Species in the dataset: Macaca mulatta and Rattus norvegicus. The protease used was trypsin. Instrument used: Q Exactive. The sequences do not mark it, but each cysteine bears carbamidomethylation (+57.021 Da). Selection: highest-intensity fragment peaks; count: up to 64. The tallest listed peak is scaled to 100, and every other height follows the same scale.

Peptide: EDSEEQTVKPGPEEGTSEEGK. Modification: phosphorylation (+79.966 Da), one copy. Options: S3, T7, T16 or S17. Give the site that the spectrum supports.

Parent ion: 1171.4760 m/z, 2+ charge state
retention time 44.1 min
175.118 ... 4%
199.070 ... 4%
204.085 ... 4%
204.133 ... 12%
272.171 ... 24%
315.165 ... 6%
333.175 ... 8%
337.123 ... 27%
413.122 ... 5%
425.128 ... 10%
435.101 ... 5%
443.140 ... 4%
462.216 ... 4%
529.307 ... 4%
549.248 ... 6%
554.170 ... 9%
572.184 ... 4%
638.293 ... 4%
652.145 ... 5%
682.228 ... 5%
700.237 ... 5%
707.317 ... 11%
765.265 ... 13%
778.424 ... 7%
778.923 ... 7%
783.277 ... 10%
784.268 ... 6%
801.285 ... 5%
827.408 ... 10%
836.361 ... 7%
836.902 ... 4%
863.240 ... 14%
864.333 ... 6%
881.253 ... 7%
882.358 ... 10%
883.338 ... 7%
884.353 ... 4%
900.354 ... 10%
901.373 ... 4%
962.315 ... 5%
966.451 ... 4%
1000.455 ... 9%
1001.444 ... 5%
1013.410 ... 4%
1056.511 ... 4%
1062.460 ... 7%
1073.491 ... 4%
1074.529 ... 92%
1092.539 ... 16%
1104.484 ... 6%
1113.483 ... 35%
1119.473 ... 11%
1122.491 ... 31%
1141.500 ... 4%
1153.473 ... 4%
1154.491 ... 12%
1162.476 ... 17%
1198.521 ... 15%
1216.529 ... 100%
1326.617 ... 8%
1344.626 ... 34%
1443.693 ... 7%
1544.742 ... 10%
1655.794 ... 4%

For y(16)^2 at 836.902 and y(15) at 1544.742, S3 gives a match and placement on T7 gives none. The ions y(11) at 1119.473, y(12) at 1216.529 and y(13) at 1344.626 fit S3 and not T16. S3 accounts for y(11) at 1119.473, y(12) at 1216.529 and y(13) at 1344.626, which S17 cannot do. Answer: S3 (EDS[+79.9663]EEQTVKPGPEEGTSEEGK).

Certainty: probable, 90%
Annotated peaks:
204.133,y(2)
315.165,y(3)-18
333.175,y(3)
443.140,b(4)-98
462.216,y(4)
549.248,y(5)
572.184,b(5)-98
652.145,b(5)-18
700.237,b(6)-98
707.317,y(7)
801.285,b(7)-98
836.361,y(8)
836.902,y(16)^2
881.253,b(7)-18
900.354,b(8)-98
1000.455,y(19)-98^2
1062.460,y(10)
1119.473,y(11)
1122.491,parent-98^2
1162.476,parent-18^2
1198.521,y(12)-18
1216.529,y(12)
1326.617,y(13)-18
1344.626,y(13)
1443.693,y(14)
1544.742,y(15)